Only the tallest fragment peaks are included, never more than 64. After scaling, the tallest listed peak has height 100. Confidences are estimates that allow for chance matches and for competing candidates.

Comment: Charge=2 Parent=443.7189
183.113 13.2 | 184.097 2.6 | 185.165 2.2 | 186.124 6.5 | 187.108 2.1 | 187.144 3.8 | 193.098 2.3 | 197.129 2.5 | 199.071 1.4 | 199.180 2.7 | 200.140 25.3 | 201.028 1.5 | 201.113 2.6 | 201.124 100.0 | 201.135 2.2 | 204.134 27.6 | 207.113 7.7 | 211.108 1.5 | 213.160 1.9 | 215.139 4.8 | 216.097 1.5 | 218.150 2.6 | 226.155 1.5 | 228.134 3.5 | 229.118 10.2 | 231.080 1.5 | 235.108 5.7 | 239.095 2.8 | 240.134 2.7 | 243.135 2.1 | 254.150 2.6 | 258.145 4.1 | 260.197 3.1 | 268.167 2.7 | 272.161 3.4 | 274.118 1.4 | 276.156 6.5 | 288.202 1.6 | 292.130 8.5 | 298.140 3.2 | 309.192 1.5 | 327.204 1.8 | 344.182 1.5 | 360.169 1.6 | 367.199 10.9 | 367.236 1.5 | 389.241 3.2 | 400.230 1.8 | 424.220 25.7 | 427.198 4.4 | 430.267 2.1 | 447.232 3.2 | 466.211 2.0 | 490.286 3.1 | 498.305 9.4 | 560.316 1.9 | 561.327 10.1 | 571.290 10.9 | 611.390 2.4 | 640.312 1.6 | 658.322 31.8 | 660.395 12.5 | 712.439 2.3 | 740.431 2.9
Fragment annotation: y2 +GK (204.13), y3 +Y (367.20), y4 +G (424.22), y5 +F (571.29), y6 +S (658.32), b2 +DL (229.12), y2-H2O (186.12), y2-NH3 (187.11), y6-H2O (640.31), b2-H2O (211.11), b3-H2O (298.14), a2 (201.12), internal SF-CO (207.11), internal SF (235.11), internal SFG-H2O (274.12), internal SFG (292.13)
ID: DLSFGYGK [0.99]
Chemical formula: C41H59N9O13; Error: +0.0 ppm; Cleavages seen: 5 of 7; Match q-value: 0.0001; Protein match: ABC transporter, ATP-binding protein (CT1092, Q8KDF8); Measured neutral mass: 885.423 Da; Residues whose order the peaks leave open: D1-L2, G7-K8
Probable second peptide in the scan: NLVATLEK, 2+, precursor 444.26. Ions: b2 (228.13), y2 (276.16), b3 (327.20), y3 (389.24), y4 (490.29), y5 (561.33), y6 (660.40)

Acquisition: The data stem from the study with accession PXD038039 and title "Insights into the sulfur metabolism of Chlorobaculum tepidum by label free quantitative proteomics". Source species: Chlorobaculum tepidum TLS. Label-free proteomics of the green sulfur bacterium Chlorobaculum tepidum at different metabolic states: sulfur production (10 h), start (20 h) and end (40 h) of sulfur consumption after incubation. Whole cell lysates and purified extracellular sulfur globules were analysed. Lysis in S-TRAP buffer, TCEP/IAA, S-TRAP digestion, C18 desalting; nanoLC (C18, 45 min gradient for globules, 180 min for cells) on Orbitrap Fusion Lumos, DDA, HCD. The sample: material: whole cell lysate; time: 40 hours post incubation. Cleavage enzyme: trypsin. Precursors were fragmented using HCD.